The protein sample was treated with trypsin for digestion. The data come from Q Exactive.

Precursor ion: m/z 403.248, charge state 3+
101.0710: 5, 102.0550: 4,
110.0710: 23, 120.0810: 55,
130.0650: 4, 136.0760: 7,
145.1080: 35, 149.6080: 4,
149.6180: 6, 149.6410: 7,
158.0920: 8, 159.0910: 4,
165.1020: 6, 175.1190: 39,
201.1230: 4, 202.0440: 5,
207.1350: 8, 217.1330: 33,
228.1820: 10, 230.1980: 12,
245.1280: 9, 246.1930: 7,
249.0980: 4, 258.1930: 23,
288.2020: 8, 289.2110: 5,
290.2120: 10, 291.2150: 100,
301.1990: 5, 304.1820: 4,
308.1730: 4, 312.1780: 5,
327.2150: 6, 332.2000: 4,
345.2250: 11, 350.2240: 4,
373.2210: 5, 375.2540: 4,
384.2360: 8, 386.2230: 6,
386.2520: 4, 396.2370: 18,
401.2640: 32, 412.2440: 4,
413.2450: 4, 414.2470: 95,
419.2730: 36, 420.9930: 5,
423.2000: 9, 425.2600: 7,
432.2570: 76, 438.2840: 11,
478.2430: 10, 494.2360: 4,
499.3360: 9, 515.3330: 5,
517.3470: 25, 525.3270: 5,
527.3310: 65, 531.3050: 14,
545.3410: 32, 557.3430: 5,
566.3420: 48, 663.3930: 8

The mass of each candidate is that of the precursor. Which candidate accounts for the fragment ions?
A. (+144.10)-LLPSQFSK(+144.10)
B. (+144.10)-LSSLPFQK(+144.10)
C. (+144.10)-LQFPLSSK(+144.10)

Candidate B. Number of matched b and y ions: 2 for A, 9 for B and 3 for C.

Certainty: near certain
Peak annotations:
101.0710  immonium Q
120.0810  immonium F
145.1080  cleaved tag
201.1230  SL internal
217.1330  PF-28 internal
230.1980  a1
245.1280  PF internal
258.1930  b1
291.2150  y1
327.2150  b2-18
332.2000  y4^2
345.2250  b2
401.2640  y2-18
414.2470  b3-18
419.2730  y2
432.2570  b3
517.3470  a4
527.3310  b4-18
545.3410  b4
566.3420  y3
663.3930  y4